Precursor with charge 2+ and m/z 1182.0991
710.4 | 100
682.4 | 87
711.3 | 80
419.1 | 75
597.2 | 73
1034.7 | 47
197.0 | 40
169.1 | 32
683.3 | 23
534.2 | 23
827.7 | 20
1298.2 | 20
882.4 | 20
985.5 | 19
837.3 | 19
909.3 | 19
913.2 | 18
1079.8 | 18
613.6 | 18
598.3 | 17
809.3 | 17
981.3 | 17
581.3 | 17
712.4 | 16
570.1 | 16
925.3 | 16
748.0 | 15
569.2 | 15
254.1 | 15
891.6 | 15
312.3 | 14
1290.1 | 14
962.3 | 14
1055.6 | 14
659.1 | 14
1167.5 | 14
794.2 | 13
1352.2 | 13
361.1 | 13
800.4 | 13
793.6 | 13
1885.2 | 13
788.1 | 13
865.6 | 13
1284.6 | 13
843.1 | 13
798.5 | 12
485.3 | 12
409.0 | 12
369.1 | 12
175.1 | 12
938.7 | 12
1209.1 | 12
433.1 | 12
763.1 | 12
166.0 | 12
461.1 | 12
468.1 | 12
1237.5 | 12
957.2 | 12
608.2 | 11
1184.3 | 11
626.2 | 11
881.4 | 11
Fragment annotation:
  710.4 b6
  682.4 a6
  419.1 y4
  597.2 b5
  1034.7 b10-H2O
  534.2 y5
  598.3 b5 iso1
  809.3 b16 2+
  569.2 a5
  891.6 b8-NH3
  166.0 y1
Candidates:
  LRDVLIPTSGSSC(cam)SSGIVDPVGF: 90%
Modified residues: carbamidomethylation on C13 | Monoisotopic mass: 2362.1839 Da | Precursor mass error: -0.1 ppm | Intensity explained: 35% | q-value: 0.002 | Species: Trichodesmium erythraeum | Stretches of unproven order: L1-L5, P7-G16, I17-V18, P20-G22

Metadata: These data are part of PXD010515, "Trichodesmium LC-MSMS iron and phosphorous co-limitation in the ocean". Species: Trichodesmium erythraeum IMS101. Peptides were generated by digestion with trypsin. Source instrument: Orbitrap Fusion. Fragment masses are of low resolution, good to about 0.5 m/z.